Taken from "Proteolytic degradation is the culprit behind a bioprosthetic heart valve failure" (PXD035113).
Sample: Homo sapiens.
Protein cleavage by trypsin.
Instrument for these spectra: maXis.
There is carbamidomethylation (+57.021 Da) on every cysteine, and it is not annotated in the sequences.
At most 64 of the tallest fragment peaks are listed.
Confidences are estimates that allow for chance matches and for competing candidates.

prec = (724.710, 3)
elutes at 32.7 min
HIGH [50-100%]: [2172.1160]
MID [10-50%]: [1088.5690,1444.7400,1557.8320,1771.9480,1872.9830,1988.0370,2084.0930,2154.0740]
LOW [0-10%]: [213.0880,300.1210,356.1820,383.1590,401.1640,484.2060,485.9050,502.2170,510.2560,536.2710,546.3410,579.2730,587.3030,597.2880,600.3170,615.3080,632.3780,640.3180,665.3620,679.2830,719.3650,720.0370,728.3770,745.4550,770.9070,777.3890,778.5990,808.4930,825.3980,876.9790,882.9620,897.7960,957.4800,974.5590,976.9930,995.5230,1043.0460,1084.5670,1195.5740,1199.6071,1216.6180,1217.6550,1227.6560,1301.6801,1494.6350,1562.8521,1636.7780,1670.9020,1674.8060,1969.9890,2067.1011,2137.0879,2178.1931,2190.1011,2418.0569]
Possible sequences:
1. SPDTTLLDLQNNDISELRK, probability 99%
PTMs: none
Formula: C91H154N26O35
Intensity explained: 71%
Backbone bonds with an ion: 12 of 18
Protein match: Biglycan (BGN, P21810)
Protein positions: 89-107
Species: Homo sapiens
Termini: one end was not made by the enzyme
Order not fixed by the main ion series: N11-D13, S15-K19
Peak annotations: y5 = 632.3780, y6 = 745.4550, y9 = 1088.5690, y10 = 1216.6180, y11++ = 665.3620, y12 = 1444.7400, y13 = 1557.8320, y14 = 1670.9020, y15 = 1771.9480, y16 = 1872.9830, y17 = 1988.0370, y18++ = 1043.0460, b3 = 300.1210, b4 = 401.1640, b5 = 502.2170, b6 = 615.3080, b7 = 728.3770, b10 = 1084.5670, y9-NH3++ = 536.2710, y10-NH3 = 1199.6071, y13-NH3++ = 770.9070, y17-H2O = 1969.9890, y18-H2O = 2067.1011, b4-H2O = 383.1590, b5-H2O = 484.2060, b6-H2O = 597.2880, b8-H2O = 825.3980, a6 = 587.3030, p = 2172.1160, PD internal = 213.0880